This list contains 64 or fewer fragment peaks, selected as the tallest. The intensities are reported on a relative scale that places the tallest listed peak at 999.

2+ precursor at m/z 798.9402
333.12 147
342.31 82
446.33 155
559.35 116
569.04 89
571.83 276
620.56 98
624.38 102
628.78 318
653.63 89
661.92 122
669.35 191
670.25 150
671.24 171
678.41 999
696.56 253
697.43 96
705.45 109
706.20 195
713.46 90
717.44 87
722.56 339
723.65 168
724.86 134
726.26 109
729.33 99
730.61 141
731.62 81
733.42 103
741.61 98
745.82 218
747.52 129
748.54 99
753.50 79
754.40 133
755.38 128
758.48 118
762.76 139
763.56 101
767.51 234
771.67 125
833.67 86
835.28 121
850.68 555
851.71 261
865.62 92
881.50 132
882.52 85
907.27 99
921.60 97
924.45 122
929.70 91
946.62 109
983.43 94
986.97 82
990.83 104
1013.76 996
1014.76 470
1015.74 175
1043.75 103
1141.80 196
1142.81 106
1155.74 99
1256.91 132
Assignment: LEVNKYQYLITGR - confident
Cleavages seen: 7 of 12
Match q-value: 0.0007
From protein: Metalloproteinase inhibitor 3 (TIMP3, P26652)
Location: 96-108
Observed mass: 1595.866 Da
Residues the ladder does not order: L1-V3, I10-R13
What each peak is:
333.12 147 unknown
342.31 82 b3
446.33 155 y4
559.35 116 y5
569.04 89 unknown
571.83 276 unknown
620.56 98 unknown
624.38 102 unknown
628.78 318 y10++
653.63 89 unknown
661.92 122 unknown
669.35 191 unknown
670.25 150 unknown
671.24 171 unknown
678.41 999 unknown
696.56 253 unknown
697.43 96 unknown
705.45 109 unknown
706.20 195 unknown
713.46 90 unknown
717.44 87 unknown
722.56 339 y6
723.65 168 y6 M+1
724.86 134 unknown
726.26 109 unknown
729.33 99 unknown
730.61 141 b6-NH3
731.62 81 b6-NH3 M+1
733.42 103 unknown
741.61 98 unknown
745.82 218 unknown
747.52 129 b6
748.54 99 unknown
753.50 79 unknown
754.40 133 unknown
755.38 128 unknown
758.48 118 unknown
762.76 139 unknown
763.56 101 unknown
767.51 234 unknown
771.67 125 unknown
833.67 86 unknown
835.28 121 unknown
850.68 555 y7
851.71 261 y7 M+1
865.62 92 unknown
881.50 132 unknown
882.52 85 unknown
907.27 99 unknown
921.60 97 unknown
924.45 122 unknown
929.70 91 unknown
946.62 109 unknown
983.43 94 unknown
986.97 82 unknown
990.83 104 unknown
1013.76 996 y8
1014.76 470 y8 M+1
1015.74 175 unknown
1043.75 103 unknown
1141.80 196 y9
1142.81 106 y9 M+1
1155.74 99 unknown
1256.91 132 unknown

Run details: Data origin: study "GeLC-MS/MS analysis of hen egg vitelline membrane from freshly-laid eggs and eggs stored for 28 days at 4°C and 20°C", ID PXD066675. Organism: Gallus gallus. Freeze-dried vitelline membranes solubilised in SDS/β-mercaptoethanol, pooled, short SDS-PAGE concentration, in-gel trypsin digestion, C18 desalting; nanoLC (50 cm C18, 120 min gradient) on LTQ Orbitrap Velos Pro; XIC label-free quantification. Enzyme: trypsin. The mass spectrometer used for acquisition was LTQ Orbitrap Velos. MS2 resolution: low (0.5 m/z tolerance).